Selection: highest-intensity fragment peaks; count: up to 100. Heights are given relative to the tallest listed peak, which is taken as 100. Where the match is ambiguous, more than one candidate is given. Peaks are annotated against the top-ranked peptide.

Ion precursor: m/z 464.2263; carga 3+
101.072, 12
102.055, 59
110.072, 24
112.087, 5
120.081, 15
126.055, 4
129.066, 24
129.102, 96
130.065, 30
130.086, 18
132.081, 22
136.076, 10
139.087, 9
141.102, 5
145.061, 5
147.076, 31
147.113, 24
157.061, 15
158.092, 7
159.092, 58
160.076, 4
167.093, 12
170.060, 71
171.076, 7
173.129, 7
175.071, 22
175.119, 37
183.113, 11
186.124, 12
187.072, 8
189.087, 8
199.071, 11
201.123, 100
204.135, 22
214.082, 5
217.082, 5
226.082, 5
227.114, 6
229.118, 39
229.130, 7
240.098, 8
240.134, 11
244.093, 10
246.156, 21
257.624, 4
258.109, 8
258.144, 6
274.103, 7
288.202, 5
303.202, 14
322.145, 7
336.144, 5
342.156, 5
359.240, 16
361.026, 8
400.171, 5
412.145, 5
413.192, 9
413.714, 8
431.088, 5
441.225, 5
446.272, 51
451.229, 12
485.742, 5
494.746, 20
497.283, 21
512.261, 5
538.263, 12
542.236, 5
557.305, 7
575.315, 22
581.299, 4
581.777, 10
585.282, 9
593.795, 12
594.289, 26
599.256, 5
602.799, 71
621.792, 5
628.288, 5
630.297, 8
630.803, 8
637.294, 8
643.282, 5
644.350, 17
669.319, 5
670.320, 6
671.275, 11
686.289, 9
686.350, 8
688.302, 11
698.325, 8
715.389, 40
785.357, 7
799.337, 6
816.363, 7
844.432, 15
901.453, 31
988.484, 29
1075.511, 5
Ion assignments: 101.072 -> imm(Q); 102.055 -> imm(E); 112.087 -> imm(R-NH3); 158.092 -> y1-NH3; 159.092 -> imm(W); 175.119 -> y1; 229.130 -> y2-NH3; 246.156 -> y2; 336.144 -> b5-NH3²⁺; 359.240 -> y3; 400.171 -> b6-NH3²⁺; 413.192 -> b3-NH3; 446.272 -> y4; 542.236 -> b4-NH3; 557.305 -> y5-H2O; 575.315 -> y5; 593.795 -> y10-H2O²⁺; 594.289 -> y10-NH3²⁺; 602.799 -> y10²⁺; 671.275 -> b5-NH3; 686.350 -> y6-NH3; 688.302 -> b5; 799.337 -> b6-NH3; 816.363 -> b6
ID: WSREEQESLAR, probability 99%
Modified residues: none
Chemical formula: C58H91N19O21
Mass error: -4.8 ppm
Share of listed intensity explained: 30%
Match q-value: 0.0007
Precursor neutral mass: 1389.657 Da
Stretches of unproven order: S2-E5

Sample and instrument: Enzyme used for proteolysis: trypsin. Measured on Q Exactive HF-X.